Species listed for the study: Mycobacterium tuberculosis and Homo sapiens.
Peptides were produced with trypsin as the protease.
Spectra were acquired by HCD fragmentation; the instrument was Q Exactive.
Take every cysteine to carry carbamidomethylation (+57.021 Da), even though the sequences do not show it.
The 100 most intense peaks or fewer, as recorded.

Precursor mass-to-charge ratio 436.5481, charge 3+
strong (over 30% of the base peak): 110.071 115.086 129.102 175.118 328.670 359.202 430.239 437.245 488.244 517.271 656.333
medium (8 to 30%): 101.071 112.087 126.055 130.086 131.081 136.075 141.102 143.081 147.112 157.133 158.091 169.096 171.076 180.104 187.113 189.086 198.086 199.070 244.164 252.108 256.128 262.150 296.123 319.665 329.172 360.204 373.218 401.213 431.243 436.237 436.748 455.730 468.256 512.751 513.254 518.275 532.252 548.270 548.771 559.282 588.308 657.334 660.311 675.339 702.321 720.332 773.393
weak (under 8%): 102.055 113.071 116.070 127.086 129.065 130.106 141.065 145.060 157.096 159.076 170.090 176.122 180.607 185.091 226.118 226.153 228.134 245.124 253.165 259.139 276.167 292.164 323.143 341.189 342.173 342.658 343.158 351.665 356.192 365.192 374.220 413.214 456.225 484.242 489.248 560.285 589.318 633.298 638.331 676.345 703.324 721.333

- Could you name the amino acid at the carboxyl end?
  Arginine, R.

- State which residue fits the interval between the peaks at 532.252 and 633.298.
  Between the peaks lies a gap of 101.046, matching threonine (T), for which the residue mass is 101.048.

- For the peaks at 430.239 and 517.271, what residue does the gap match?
  The difference is 87.032, which corresponds to serine (S), residue mass 87.032.

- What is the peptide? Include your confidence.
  {"IRM[Oxidation]DTSASGPTR": "almost certain"}

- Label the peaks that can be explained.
  112.087 R-NH3 immonium; 127.086 b2-NH3^2+; 158.091 y1-NH3; 175.118 y1; 176.122 y1 isotope; 187.113 y3^2+; 253.165 b2-NH3; 256.128 GPT internal; 259.139 y5^2+; 276.167 y2; 343.158 SGPT internal; 351.665 b6-H2O^2+; 356.192 y3-NH3; 373.218 y3; 374.220 y3 isotope; 413.214 y4-NH3; 430.239 y4; 431.243 y4 isotope; 468.256 b4-CH4SO; 517.271 y5; 518.275 y5 isotope; 532.252 b4; 588.308 y6; 633.298 b5; 656.333 b6-CH4SO; 657.334 b6-CH4SO isotope; 675.339 y7; 676.345 y7 isotope; 702.321 b6-H2O; 703.324 b6-H2O isotope; 720.332 b6; 721.333 b6 isotope

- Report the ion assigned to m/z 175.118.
  What appears at m/z 175.118 is y1, namely the last residue (R), charge 1+.